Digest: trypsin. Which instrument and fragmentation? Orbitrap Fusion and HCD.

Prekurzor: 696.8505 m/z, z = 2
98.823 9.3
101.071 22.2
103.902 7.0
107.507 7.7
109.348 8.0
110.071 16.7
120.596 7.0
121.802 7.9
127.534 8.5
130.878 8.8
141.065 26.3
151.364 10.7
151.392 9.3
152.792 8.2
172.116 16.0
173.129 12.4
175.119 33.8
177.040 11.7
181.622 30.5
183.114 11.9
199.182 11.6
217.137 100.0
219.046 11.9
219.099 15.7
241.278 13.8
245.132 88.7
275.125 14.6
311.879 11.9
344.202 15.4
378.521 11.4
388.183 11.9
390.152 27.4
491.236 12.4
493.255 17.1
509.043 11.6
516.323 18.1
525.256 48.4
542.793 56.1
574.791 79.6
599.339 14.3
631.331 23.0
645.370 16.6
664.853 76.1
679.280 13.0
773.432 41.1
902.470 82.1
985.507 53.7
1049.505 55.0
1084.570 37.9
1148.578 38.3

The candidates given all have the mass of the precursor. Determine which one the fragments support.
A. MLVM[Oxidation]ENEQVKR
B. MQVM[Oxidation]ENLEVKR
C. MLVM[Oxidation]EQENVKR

MLVM[Oxidation]EQENVKR, labeled C.

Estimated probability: 0.99
Fragment assignments:
175.119 y1
516.323 y4
645.370 y5
773.432 y6
902.470 y7
1049.505 y8
525.256 y8^2
1148.578 y9
574.791 y9^2
631.331 y10^2
245.132 b2
344.202 b3
491.236 b4
985.507 y8-CH4SO
493.255 y8-CH4SO^2
1084.570 y9-CH4SO
542.793 y9-CH4SO^2
217.137 a2
664.853 precursor-CH4SO^2
101.071 imm Q